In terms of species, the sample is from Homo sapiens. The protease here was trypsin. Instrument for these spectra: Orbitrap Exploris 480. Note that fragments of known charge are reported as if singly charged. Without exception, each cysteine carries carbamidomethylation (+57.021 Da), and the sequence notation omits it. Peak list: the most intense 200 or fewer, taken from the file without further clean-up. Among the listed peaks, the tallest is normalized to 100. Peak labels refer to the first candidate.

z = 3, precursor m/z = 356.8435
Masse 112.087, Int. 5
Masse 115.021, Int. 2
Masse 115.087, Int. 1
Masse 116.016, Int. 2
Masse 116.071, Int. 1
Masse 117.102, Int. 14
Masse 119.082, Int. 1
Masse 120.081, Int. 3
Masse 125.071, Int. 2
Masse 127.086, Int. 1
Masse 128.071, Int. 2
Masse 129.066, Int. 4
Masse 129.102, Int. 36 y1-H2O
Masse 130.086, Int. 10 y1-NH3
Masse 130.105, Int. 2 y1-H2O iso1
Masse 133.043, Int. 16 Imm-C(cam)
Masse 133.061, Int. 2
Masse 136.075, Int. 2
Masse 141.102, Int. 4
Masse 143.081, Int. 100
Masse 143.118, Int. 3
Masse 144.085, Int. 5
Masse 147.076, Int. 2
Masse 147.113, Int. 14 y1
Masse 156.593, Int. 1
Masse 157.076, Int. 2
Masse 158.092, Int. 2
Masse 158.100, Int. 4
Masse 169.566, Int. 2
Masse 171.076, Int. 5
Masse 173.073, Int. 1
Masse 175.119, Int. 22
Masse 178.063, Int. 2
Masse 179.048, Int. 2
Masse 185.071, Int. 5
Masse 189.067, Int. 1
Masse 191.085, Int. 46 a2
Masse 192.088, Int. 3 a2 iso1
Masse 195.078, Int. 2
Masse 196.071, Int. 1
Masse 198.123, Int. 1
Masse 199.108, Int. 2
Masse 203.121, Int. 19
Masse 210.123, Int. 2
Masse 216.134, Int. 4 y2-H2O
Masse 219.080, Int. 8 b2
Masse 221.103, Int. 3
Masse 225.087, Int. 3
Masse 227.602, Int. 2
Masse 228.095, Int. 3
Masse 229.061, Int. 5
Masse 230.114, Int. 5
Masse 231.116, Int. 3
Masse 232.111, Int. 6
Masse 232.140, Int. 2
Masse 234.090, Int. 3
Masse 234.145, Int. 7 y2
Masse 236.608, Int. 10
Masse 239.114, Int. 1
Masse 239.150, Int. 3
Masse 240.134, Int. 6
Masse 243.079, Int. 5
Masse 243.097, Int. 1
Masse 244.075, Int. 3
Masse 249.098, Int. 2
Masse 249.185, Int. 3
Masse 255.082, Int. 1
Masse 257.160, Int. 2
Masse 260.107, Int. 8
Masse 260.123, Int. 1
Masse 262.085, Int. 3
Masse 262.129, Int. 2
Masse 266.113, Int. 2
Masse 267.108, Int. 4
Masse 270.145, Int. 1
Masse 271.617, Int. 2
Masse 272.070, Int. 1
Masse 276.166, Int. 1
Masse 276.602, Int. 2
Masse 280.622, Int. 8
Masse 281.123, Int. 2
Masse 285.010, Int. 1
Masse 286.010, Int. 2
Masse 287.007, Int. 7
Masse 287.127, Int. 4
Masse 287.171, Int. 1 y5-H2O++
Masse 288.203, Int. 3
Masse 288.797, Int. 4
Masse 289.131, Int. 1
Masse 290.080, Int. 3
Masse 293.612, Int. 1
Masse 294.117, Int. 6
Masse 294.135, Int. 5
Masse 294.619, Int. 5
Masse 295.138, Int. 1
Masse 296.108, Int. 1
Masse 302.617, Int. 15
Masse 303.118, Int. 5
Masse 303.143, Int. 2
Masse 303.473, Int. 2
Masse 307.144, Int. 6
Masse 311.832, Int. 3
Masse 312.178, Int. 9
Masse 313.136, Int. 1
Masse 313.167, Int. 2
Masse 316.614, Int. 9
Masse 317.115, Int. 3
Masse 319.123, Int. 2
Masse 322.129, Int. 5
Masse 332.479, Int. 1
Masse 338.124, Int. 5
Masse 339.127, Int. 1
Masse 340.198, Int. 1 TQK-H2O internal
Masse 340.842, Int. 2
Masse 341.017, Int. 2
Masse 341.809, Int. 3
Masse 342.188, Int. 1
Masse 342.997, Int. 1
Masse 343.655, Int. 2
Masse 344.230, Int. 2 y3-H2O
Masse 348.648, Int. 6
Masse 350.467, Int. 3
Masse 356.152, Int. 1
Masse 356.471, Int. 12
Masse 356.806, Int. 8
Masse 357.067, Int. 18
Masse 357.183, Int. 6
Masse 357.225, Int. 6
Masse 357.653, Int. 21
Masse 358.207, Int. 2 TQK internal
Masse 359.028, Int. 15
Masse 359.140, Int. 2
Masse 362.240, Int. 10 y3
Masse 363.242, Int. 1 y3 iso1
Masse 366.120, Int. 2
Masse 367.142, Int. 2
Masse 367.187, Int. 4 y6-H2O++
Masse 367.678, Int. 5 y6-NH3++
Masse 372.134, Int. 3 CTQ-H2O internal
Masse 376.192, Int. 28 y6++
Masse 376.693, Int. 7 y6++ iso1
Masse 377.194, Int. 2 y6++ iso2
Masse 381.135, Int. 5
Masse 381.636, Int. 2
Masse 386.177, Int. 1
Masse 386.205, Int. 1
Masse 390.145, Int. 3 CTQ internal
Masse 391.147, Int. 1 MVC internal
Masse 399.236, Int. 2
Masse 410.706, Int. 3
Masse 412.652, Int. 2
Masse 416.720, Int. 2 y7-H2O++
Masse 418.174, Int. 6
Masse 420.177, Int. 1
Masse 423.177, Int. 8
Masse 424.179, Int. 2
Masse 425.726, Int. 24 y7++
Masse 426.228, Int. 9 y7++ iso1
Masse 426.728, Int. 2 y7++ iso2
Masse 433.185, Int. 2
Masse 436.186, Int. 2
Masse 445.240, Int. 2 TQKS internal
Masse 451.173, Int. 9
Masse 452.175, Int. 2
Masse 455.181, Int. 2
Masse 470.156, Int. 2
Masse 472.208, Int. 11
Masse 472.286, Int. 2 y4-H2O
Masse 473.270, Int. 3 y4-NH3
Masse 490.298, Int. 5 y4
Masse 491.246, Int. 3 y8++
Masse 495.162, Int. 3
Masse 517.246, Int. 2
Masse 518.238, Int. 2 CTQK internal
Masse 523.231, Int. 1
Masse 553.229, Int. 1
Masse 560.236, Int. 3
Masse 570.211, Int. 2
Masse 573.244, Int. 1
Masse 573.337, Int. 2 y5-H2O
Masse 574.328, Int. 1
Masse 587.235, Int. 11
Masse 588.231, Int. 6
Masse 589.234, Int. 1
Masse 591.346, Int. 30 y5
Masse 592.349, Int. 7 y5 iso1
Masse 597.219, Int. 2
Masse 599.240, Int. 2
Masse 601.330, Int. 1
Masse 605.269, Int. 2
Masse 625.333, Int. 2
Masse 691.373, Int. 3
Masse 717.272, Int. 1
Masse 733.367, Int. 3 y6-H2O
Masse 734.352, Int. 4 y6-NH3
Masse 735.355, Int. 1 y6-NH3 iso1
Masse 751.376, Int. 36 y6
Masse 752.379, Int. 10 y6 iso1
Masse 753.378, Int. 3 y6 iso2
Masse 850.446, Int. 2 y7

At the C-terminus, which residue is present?
The residue is lysine (K).

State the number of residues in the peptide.
Its length is 9 residues.

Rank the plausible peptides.
1) SMVCTQKSK, very strong

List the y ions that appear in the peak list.
y1, y2, y3, y4, y5, y6, y7 and y8.

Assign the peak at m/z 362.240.
What appears at m/z 362.240 is y3, namely the last 3 residues (KSK), charge 1+.

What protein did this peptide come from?
DNA repair protein RAD50 (RAD50, Q92878), residues 99 to 107.

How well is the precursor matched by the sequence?
The calculated m/z comes out at 356.8441, for an error of -1.6 ppm.